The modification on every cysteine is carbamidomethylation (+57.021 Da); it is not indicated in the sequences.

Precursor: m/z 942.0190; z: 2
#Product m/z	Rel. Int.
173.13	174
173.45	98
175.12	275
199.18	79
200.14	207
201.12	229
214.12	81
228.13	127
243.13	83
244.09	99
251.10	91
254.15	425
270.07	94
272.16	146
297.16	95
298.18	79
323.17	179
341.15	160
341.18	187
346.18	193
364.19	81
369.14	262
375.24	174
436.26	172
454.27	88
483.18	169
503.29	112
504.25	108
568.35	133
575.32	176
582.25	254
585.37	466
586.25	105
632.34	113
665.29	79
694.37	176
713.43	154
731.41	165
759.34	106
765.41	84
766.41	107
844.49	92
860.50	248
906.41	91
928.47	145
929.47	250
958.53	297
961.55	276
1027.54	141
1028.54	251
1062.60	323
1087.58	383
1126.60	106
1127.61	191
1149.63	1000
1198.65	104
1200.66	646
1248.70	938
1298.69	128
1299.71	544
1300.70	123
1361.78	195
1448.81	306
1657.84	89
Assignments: 175.12 -> y1; 375.24 -> y3; 585.37 -> y5; 713.43 -> y6; 860.50 -> y7; 961.55 -> y8; 1062.60 -> y9; 1149.63 -> y10; 575.32 -> y10++; 1248.70 -> y11; 1361.78 -> y12; 1448.81 -> y13; 272.16 -> b3; 568.35 -> y5-NH3; 254.15 -> b3-H2O; 504.25 -> b5-H2O; 173.13 -> SL-CO internal; 201.12 -> SL internal; 251.10 -> YS internal; 298.18 -> PIS internal; 346.18 -> SLY-H2O internal; 364.19 -> SLY internal
Candidate: ASLYSIVSTTFQPISLR [99%]
Modified residues: none | Precursor mass error: +1.8 ppm | Source protein: Disulfide isomerase (HMPREF0397_0026, D5R9Z1) | Taxon: Fusobacterium nucleatum | Observed mass: 1882.023 Da | Stretches of unproven order: A1-L3, P13-I14, S15-L16

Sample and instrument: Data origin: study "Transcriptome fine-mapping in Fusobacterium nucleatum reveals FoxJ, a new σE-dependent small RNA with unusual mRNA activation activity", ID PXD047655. Sample: Fusobacterium nucleatum subsp. nucleatum ATCC 23726. Recorded for this sample: strain: ATCC 23726; material: cells; genome: NZ_CP028109.1. Protease: trypsin. The measurements used Orbitrap Fusion as the mass spectrometer and HCD for fragmentation.